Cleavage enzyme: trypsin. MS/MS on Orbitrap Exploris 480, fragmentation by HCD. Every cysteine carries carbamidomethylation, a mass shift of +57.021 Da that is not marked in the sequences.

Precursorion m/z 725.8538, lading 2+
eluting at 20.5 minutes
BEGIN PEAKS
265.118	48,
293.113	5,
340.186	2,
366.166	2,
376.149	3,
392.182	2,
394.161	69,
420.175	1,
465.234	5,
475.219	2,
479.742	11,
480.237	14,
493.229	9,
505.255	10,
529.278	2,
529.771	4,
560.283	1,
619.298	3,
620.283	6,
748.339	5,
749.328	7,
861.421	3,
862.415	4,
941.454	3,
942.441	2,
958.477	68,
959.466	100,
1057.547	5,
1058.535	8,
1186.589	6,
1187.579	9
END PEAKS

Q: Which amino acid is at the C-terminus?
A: Arginine (R).

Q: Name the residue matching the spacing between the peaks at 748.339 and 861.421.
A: It works out to 113.082, which fits leucine or isoleucine (L/I) (residue mass 113.084).

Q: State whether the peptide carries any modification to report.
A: None.

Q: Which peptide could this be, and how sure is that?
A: TYEVPIENGCIR
How sure: 99%

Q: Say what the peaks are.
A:
b2: 265.118
internal YE: 293.113
internal PIE: 340.186
a3: 366.166
b3-18: 376.149
internal YEV: 392.182
b3: 394.161
a4: 465.234
b4-18: 475.219
y8^2: 479.742
b4: 493.229
y4: 505.255
y9^2: 529.278
y5: 619.298
y6: 748.339
y7: 861.421
y8-17: 941.454
y8: 958.477
y9: 1057.547
y10: 1186.589

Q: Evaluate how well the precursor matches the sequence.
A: m/z (calc) = 725.8534; error = +0.6 ppm.